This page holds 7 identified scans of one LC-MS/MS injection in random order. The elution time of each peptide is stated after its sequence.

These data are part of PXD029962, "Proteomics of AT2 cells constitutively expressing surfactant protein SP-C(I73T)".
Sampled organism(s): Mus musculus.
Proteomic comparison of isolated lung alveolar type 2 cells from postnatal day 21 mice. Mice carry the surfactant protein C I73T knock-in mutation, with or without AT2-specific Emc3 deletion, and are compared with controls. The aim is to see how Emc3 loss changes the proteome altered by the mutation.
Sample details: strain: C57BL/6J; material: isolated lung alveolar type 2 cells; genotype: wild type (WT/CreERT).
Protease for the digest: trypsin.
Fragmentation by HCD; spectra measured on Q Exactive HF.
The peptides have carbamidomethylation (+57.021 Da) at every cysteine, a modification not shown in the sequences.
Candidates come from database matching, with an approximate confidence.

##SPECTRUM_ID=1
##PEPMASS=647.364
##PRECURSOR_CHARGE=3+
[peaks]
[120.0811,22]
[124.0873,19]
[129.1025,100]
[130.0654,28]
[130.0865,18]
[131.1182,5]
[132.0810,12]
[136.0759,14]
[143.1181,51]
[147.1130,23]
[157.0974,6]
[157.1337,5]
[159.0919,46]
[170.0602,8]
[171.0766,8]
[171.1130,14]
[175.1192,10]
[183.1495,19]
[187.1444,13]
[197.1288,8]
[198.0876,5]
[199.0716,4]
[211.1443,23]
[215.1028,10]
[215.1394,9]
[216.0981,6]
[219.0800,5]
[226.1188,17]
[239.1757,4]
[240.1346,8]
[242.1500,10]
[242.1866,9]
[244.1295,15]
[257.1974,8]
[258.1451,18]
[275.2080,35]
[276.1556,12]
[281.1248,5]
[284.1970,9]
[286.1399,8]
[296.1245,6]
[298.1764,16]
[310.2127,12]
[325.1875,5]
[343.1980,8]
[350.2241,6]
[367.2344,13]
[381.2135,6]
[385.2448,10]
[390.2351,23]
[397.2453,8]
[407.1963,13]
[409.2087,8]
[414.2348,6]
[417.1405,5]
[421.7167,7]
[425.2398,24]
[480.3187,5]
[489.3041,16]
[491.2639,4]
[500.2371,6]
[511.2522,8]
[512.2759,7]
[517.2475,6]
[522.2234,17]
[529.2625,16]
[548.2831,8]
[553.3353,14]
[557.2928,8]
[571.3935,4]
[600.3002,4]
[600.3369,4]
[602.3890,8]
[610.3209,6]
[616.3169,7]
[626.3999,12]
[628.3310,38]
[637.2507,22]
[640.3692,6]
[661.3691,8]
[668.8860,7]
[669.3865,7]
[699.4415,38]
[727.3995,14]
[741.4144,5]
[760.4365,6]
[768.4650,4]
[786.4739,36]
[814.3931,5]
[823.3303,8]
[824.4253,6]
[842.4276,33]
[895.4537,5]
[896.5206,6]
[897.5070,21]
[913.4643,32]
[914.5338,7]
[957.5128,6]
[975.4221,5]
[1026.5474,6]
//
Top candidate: DGLKDVVDALQSPLVDKK
Reliability: high, 99%
Alternative assignments: -
Assignments: 129.10 -> y1-H2O+, 130.09 -> y1-NH3+, 147.11 -> y1+, 257.20 -> y2-H2O+, 258.15 -> a3+, 275.21 -> y2+, 286.14 -> b3+, 298.18 -> internal-SPL, 310.21 -> internal-PLV, 343.20 -> internal-KDV, 350.22 -> y6++, 390.24 -> y3+, 397.25 -> internal-SPLV, 414.23 -> b4+, 421.72 -> b8++, 425.24 -> internal-PLVD, 489.30 -> y4+, 511.25 -> b5-H2O+, 529.26 -> b5+, 553.34 -> internal-PLVDK, 600.34 -> a6+, 602.39 -> y5+, 610.32 -> b6-H2O+, 628.33 -> b6+, 699.44 -> y6+, 727.40 -> b7+, 768.47 -> y7-H2O+, 786.47 -> y7+, 842.43 -> b8+, 895.45 -> b9-H2O+, 896.52 -> y8-H2O+, 897.51 -> y8-NH3+, 913.46 -> b9+, 914.53 -> y8+, 1026.55 -> b10+
Elution time: 106.0 minutes

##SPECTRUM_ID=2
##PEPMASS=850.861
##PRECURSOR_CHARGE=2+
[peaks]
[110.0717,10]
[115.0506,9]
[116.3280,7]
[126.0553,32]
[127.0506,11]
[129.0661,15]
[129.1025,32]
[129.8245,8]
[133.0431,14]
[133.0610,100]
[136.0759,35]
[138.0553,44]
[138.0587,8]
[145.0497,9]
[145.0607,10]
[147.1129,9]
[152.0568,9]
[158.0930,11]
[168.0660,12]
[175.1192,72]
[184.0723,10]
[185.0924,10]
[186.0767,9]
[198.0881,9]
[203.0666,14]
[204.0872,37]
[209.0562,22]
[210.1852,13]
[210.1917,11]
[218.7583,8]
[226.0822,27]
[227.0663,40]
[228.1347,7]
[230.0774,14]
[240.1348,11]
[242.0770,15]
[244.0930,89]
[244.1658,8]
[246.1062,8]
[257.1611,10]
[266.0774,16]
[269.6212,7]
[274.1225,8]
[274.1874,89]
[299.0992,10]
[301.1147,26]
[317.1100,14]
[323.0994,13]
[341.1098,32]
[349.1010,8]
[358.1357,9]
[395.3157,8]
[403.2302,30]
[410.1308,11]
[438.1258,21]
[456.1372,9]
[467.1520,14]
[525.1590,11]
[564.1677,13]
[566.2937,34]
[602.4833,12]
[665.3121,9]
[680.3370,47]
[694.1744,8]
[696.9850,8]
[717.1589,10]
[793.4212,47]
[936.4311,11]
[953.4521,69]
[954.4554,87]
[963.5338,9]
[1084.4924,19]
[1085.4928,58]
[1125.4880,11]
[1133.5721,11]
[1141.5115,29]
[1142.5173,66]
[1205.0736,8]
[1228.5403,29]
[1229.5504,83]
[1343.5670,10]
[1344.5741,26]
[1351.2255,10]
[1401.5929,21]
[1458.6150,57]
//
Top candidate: DQGGDSGMCLNYEVR
Reliability: high, 99%
Alternative assignments: -
Assignments: 133.04 -> imm. C(cam), 136.08 -> imm. Y, 158.09 -> y1-NH3+, 175.12 -> y1+, 226.08 -> b2-H2O+, 227.07 -> b2-NH3+, 230.08 -> internal-GGD, 244.09 -> b2+, 257.16 -> y2-NH3+, 274.19 -> y2+, 301.11 -> b3+, 317.11 -> internal-GGDS, 341.11 -> b4-NH3+, 349.10 -> internal-GMC, 358.14 -> b4+, 403.23 -> y3+, 456.14 -> b5-NH3+, 566.29 -> y4+, 680.34 -> y5+, 793.42 -> y6+, 936.43 -> y7-NH3+, 953.45 -> y7+, 1084.49 -> y8+, 1141.51 -> y9+, 1228.54 -> y10+, 1343.57 -> y11+
Elution time: 60.2 minutes

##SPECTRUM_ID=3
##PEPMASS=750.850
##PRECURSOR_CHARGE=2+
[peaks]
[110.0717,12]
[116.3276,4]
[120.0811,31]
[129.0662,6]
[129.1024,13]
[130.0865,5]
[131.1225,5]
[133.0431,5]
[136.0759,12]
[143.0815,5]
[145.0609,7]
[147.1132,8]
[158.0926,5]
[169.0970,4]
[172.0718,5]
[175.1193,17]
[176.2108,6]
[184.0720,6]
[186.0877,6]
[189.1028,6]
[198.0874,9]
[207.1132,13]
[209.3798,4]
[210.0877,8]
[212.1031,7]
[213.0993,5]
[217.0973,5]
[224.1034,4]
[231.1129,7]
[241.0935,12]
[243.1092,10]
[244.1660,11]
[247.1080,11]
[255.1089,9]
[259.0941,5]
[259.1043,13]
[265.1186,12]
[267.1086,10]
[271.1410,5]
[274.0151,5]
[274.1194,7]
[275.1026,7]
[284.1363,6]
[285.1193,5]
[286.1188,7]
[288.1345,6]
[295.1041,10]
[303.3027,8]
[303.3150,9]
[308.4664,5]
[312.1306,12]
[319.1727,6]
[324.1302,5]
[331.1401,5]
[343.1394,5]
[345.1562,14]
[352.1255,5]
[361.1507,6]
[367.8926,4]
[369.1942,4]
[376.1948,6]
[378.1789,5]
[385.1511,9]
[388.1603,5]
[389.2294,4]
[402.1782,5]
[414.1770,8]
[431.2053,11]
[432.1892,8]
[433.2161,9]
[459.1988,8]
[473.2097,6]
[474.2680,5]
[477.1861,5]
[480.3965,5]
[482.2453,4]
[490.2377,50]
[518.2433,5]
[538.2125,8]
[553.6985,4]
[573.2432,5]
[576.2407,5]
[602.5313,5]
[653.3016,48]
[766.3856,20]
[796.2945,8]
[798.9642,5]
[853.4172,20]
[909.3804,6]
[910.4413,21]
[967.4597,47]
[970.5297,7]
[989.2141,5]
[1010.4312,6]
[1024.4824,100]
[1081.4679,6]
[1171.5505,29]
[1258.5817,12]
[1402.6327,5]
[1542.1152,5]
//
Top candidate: AGGGSFGGGSLYGGGGSR
Reliability: high, 99%
Alternative assignments: -
Assignments: 120.08 -> imm. F, 129.07 -> b2+, 136.08 -> imm. Y, 145.06 -> internal-GS, 158.09 -> a3+, 172.07 -> internal-GGG, 175.12 -> y1+, 186.09 -> b3+, 243.11 -> b4+, 259.10 -> internal-GGGS, 312.13 -> b5-H2O+, 319.17 -> y3+, 376.19 -> y4+, 433.22 -> y5+, 459.20 -> b6-H2O+, 473.21 -> y6-NH3+, 490.24 -> y6+, 573.24 -> b8-H2O+, 653.30 -> y7+, 766.39 -> y8+, 853.42 -> y9+, 910.44 -> y10+, 967.46 -> y11+, 1024.48 -> y12+, 1171.55 -> y13+, 1258.58 -> y14+
Apparently also in the isolation window: EYEATLEECCAK [z=2] - 147.11 -> y1+, 378.18 -> y3+, 538.21 -> y4+, 796.29 -> y6+, 909.38 -> y7+, 1010.43 -> y8+, 1081.47 -> y9+
Elution time: 43.7 minutes

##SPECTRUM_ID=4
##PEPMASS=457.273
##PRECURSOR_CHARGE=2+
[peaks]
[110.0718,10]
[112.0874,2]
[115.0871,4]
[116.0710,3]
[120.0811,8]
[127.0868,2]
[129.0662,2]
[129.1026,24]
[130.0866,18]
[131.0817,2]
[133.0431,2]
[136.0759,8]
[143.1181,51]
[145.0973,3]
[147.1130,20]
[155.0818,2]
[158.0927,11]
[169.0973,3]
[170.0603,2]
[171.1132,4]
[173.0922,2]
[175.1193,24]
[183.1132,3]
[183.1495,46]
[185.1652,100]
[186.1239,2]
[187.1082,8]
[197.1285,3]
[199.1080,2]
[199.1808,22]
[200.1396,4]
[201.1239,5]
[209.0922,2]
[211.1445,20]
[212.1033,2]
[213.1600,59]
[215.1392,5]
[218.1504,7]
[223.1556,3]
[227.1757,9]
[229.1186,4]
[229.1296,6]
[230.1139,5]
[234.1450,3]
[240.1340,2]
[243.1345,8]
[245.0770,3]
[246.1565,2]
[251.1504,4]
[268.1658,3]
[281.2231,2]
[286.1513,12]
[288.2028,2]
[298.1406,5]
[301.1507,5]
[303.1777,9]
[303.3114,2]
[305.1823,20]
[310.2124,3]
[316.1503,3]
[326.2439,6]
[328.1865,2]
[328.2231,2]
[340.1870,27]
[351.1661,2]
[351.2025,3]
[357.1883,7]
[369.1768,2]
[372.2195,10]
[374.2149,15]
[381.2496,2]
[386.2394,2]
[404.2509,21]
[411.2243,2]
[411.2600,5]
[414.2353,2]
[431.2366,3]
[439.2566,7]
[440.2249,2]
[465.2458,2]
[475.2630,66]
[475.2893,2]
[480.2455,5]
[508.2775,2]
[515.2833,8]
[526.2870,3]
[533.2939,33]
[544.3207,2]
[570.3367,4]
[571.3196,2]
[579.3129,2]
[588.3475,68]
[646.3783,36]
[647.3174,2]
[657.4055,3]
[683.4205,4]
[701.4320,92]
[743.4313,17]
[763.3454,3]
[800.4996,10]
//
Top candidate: GLPLEVSAK
Reliability: high, 99%
Alternative assignments: -
Assignments: 129.10 -> y1-H2O+, 130.09 -> y1-NH3+, 143.12 -> a2+, 147.11 -> y1+, 171.11 -> b2+, 200.14 -> y2-H2O+, 201.12 -> y2-NH3+, 218.15 -> y2+, 268.17 -> b3+, 298.14 -> internal-EVS-H2O, 305.18 -> y3+, 316.15 -> internal-EVS, 340.19 -> internal-PLE, 372.22 -> y7++, 381.25 -> b4+, 386.24 -> y4-H2O+, 404.25 -> y4+, 439.26 -> internal-PLEV, 515.28 -> y5-H2O+, 526.29 -> internal-PLEVS, 533.29 -> y5+, 646.38 -> y6+, 743.43 -> y7+
Apparently also in the isolation window: LVIITAGAR [z=2] - 175.12 -> y1+, 213.16 -> b2+, 246.16 -> y2+, 303.18 -> y3+, 326.24 -> b3+, 374.21 -> y4+, 475.26 -> y5+, 588.35 -> y6+, 701.43 -> y7+, 800.50 -> y8+
Elution time: 55.8 minutes

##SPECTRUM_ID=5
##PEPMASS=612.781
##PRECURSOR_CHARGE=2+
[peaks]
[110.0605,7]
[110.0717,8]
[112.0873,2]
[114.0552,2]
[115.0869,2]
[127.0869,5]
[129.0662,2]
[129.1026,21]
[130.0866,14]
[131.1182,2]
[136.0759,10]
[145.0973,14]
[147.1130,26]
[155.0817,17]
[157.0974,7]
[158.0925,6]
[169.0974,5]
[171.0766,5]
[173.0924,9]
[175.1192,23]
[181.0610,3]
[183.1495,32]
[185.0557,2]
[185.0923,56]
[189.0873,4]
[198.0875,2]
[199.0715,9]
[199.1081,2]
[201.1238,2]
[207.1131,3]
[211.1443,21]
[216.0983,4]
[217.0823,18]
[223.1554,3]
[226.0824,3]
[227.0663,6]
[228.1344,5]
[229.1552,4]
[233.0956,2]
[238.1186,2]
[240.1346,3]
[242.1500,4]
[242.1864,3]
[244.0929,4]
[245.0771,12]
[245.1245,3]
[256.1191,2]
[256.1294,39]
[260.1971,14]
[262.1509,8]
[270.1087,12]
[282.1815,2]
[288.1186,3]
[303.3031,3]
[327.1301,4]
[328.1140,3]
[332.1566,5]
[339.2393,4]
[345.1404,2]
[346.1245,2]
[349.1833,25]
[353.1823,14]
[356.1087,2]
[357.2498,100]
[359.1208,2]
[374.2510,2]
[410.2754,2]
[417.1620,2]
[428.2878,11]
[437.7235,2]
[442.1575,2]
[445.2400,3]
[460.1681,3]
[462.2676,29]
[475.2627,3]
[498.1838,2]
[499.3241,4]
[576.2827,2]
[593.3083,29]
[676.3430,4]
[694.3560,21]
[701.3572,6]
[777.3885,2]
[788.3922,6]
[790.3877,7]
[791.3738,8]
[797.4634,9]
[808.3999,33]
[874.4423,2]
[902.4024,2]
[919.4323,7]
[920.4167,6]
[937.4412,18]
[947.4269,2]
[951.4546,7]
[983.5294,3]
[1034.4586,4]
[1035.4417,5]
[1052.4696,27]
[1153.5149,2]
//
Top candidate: ATDENTMLSSR
Reliability: high, 99%
Alternative assignments: -
Assignments: 112.09 -> imm. R-NH3, 145.10 -> a2+, 155.08 -> b2-H2O+, 158.09 -> y1-NH3+, 173.09 -> b2+, 175.12 -> y1+, 245.12 -> y2-NH3+, 262.15 -> y2+, 270.11 -> b3-H2O+, 288.12 -> b3+, 327.13 -> internal-ENT-H2O, 328.11 -> internal-TDE-H2O, 332.16 -> y3-NH3+, 345.14 -> internal-ENT, 346.12 -> internal-TDE, 349.18 -> y3+, 359.12 -> internal-DEN, 417.16 -> b4+, 445.24 -> y4-NH3+, 460.17 -> internal-TDEN, 462.27 -> y4+, 576.28 -> y5-NH3+, 593.31 -> y5+, 676.34 -> y6-H2O+, 694.36 -> y6+, 790.39 -> y7-H2O+, 791.37 -> y7-NH3+, 808.40 -> y7+, 919.43 -> y8-H2O+, 920.42 -> y8-NH3+, 937.44 -> y8+, 1034.46 -> y9-H2O+, 1035.44 -> y9-NH3+, 1052.47 -> y9+, 1153.51 -> y10+
Elution time: 24.5 minutes

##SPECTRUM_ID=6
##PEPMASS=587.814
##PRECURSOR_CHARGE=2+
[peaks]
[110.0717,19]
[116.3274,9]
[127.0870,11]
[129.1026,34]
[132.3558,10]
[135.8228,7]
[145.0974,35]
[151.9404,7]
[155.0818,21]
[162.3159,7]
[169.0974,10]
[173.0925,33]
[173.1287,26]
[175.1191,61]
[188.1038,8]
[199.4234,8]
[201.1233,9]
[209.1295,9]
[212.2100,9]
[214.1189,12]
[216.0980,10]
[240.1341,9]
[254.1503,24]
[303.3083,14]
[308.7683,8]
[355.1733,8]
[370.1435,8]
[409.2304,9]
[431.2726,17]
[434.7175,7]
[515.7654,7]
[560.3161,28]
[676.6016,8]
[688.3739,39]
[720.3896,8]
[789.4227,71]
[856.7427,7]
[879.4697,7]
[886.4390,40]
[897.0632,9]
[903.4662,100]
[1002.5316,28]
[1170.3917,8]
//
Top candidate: ATVNTQEQKR
Reliability: high, 99%
Alternative assignments: -
Assignments: 145.10 -> a2+, 155.08 -> b2-H2O+, 173.09 -> b2+, 173.13 -> internal-TV-CO, 175.12 -> y1+, 188.10 -> internal-NT-CO, 201.12 -> internal-TV, 214.12 -> internal-VN, 216.10 -> internal-NT, 254.15 -> b3-H2O+, 431.27 -> y3+, 560.32 -> y4+, 688.37 -> y5+, 789.42 -> y6+, 886.44 -> y7-NH3+, 903.47 -> y7+, 1002.53 -> y8+
Elution time: 5.7 minutes

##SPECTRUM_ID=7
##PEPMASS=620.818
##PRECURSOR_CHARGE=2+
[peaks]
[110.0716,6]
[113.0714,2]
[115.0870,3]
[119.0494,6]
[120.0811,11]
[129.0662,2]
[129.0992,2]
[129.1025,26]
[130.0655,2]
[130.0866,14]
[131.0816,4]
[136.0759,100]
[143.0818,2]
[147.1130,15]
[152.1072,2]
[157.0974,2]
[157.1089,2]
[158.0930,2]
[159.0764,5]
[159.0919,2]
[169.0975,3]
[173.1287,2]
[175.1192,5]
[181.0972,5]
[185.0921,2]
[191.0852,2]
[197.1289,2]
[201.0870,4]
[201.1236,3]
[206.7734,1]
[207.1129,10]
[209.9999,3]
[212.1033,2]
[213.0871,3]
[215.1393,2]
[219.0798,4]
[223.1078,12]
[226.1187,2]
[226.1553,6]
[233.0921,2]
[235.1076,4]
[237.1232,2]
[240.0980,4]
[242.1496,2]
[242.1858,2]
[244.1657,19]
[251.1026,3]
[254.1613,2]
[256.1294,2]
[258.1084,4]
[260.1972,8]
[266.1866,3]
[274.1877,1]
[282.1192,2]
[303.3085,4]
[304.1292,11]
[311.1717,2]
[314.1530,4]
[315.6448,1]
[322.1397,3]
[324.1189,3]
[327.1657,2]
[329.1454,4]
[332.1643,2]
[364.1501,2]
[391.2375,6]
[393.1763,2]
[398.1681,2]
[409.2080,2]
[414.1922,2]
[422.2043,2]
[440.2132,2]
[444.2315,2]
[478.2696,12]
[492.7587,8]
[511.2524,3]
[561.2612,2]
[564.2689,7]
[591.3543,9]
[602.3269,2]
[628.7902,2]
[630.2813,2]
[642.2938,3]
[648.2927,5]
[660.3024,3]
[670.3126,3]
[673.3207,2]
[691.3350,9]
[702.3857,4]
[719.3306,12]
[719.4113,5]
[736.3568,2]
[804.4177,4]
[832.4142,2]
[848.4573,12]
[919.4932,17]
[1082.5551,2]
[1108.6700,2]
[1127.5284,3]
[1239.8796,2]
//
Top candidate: ASYAEQLSMLK
Reliability: high, 99%
Alternative assignments: -
Assignments: 129.10 -> y1-H2O+, 130.09 -> y1-NH3+, 131.08 -> a2+, 136.08 -> imm. Y, 147.11 -> y1+, 159.08 -> b2+, 173.13 -> internal-LS-CO, 191.09 -> internal-SM-CO, 201.09 -> internal-AE, 201.12 -> internal-LS, 207.11 -> internal-YA-CO, 219.08 -> internal-SM, 223.11 -> internal-SY-CO, 233.09 -> internal-SY-H2O, 235.11 -> internal-YA, 240.10 -> internal-EQ-H2O, 242.15 -> internal-QL, 242.19 -> y2-H2O+, 251.10 -> internal-SY, 258.11 -> internal-EQ, 260.20 -> y2+, 304.13 -> b3-H2O+, 314.15 -> internal-LSM-H2O, 322.14 -> b3+, 329.15 -> internal-AEQ, 332.16 -> internal-LSM, 364.15 -> internal-YAE, 391.24 -> y3+, 393.18 -> b4+, 478.27 -> y4+, 591.35 -> y5+, 702.39 -> y6-NH3+, 719.41 -> y6+, 848.46 -> y7+, 919.49 -> y8+, 1082.56 -> y9+
Elution time: 77.3 minutes